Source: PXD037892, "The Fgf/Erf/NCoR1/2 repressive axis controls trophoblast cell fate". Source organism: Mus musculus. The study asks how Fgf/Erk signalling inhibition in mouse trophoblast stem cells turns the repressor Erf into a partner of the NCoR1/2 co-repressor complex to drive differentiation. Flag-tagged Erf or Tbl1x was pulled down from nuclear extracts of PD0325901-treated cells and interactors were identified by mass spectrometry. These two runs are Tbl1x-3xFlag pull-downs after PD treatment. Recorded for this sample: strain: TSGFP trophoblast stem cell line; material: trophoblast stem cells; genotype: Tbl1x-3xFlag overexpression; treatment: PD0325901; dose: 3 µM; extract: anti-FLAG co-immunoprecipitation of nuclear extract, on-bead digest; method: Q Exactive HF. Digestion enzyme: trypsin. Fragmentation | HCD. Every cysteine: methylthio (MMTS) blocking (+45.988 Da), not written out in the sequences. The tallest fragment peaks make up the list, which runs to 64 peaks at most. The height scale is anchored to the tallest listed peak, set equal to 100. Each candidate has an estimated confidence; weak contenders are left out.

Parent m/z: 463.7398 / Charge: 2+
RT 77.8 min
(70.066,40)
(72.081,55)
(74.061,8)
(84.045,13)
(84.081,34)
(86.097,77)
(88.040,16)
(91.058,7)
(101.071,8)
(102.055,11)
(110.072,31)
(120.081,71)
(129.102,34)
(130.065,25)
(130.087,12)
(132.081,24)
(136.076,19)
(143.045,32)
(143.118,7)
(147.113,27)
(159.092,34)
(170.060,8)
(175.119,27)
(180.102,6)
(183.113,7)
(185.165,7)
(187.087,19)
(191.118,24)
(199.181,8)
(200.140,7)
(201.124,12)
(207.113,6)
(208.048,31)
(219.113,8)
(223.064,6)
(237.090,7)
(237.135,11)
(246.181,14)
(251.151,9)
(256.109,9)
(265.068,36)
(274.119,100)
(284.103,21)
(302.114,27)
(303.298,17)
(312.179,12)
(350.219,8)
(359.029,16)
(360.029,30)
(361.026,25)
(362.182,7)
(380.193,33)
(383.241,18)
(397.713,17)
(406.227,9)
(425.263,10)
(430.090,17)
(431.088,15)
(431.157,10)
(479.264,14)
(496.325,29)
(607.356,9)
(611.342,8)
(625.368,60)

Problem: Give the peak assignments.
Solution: 274.12 [a2]; 86.10 [L/I immonium]; 625.37 [y5]; 72.08 [V immonium]; 129.10 [y1-H2O]; 84.08 [K-NH3 immonium]; 159.09 [W immonium]; 380.19 [internal ELH]; 110.07 [H immonium]; 496.33 [y4]; 147.11 [y1]; 302.11 [b2]; 284.10 [b2-H2O]; 383.24 [y3]; 397.71 [y6-NH3^2+]; 88.04 [a1]; 246.18 [y2]; 479.26 [internal ELHV]; 84.05 [E-H2O immonium]; 130.09 [y1-NH3]; 237.14 [internal HV]; 102.06 [E immonium]; 431.16 [b3]; 607.36 [y5-H2O]; 251.15 [internal LH]; 406.23 [y6^2+]; 350.22 [internal LHV]; 362.18 [internal ELH-H2O]

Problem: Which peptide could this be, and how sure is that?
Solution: DWELHVK (99%)

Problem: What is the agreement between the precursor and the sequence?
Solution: Since the calculated m/z is 463.7402, the error works out to -0.8 ppm.

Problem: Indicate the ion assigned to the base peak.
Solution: The ion a2 gives the peak at m/z 274.119; it corresponds to the first 2 residues (DW), charge 1+, minus CO.

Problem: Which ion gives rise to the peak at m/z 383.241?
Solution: That's y3 at m/z 383.241, in other words the last 3 residues (HVK), charge 1+.